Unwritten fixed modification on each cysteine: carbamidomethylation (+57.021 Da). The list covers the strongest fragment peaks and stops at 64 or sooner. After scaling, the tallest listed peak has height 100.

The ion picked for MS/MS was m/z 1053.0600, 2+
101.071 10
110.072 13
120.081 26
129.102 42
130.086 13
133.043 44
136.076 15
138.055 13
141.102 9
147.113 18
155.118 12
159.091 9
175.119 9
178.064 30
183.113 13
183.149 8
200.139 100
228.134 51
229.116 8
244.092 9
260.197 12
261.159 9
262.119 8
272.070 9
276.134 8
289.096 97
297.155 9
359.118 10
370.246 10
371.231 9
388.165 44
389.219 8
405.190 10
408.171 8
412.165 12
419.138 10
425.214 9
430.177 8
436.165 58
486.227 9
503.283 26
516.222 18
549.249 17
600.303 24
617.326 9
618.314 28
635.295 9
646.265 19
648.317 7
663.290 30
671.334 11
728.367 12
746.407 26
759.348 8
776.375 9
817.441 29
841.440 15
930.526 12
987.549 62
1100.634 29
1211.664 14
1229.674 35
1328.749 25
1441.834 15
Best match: NICQFLVEIGLAKDDQLK selected as M+1
Estimated confidence: high, 90%
Mods: only the fixed ones | Formula: C93H154N24O29S | Precursor neutral mass: 2104.105 Da (M+1 peak)
Peaks accounted for: imm. Q (101.071), imm. F (120.081), y1-H2O (129.102), y1-NH3 (130.086), imm. C(cam) (133.043), y1 (147.113), a2 (200.139), b2 (228.134), int. VE (229.116), int. DQ (244.092), y2 (260.197), int. FL (261.159), int. QF (276.134), int. CQ (289.096), int. DDQ (359.118), y3-H2O (370.246), y3-NH3 (371.231), b3 (388.165), int. QFL (389.219), int. CQF (436.165), y4 (503.283), b4 (516.222), int. ICQF (549.249), y5-H2O (600.303), y5 (618.314), a5 (635.295), b5-NH3 (646.265), b5 (663.290), y6 (746.407), b6-NH3 (759.348), b6 (776.375), y7 (817.441), y8 (930.526), y9 (987.549), y10 (1100.634), y11-H2O (1211.664), y11 (1229.674), y12 (1328.749), y13 (1441.834)

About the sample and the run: Sample: Homo sapiens. Sample conditions: strain: ZR-75-1; material: cultured breast cancer cells; health: breast carcinoma cell line; method: label-free LC-MS/MS, Q Exactive. Proteolytic enzyme: trypsin. Tandem mass spectra were obtained by HCD.